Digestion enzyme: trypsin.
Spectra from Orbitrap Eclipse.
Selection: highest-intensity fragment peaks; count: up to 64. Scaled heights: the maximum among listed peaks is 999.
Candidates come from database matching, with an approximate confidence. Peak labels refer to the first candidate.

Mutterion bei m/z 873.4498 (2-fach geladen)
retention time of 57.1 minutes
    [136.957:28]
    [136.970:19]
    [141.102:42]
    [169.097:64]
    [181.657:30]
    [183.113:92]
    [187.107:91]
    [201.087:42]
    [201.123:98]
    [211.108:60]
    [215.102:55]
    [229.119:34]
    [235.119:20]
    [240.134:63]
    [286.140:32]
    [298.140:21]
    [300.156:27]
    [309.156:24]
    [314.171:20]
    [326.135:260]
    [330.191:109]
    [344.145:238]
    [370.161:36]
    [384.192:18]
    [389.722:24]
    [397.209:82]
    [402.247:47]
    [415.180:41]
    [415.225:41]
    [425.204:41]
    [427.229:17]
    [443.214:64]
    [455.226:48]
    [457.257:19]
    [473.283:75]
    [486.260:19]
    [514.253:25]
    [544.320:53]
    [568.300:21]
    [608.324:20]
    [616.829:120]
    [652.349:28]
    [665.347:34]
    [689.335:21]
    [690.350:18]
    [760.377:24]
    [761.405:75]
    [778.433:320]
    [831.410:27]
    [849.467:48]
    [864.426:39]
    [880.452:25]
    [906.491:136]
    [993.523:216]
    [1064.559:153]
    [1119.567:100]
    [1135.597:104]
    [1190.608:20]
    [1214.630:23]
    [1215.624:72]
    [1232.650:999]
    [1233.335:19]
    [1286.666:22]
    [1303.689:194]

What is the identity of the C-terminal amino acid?
Leucine or isoleucine [L/I].

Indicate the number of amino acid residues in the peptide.
It contains 19 residues.

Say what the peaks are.
1232.650	y14+
778.433	y8+
326.135	b3-H2O+
344.145	b3+
993.523	y11+
1303.689	y15+
1064.559	y12+
906.491	y10+
616.829	y14++
1135.597	y13+
201.123	a2+
187.107	VD-CO internal
473.283	y5+
761.405	y8-NH3+
1215.624	y14-NH3+
169.097	AP internal
443.214	b4+
240.134	APA internal
211.108	b2-H2O+
215.102	VD internal
544.320	y6+
455.226	PAASGA internal
849.467	y9+
402.247	y4+
141.102	AP-CO internal
425.204	b4-H2O+
229.119	b2+
286.140	DVA internal
652.349	y15++
514.253	b5+
1214.630	y14-H2O+
1286.666	y15-NH3+
568.300	y13++
235.119	PH internal
314.171	VDV internal
486.260	a5+

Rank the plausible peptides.
EVDVAPAASGAPHAAGGRL
Estimated confidence: firm

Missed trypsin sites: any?
1, located after R18.

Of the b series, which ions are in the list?
b2, b3, b4 and b5.

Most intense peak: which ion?
You are looking at y14+ at m/z 1232.650, which corresponds to the last 14 residues (PAASGAPHAAGGRL), charge 1+.

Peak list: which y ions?
y4, y5, y6, y8, y9, y10, y11, y12, y13, y14 and y15.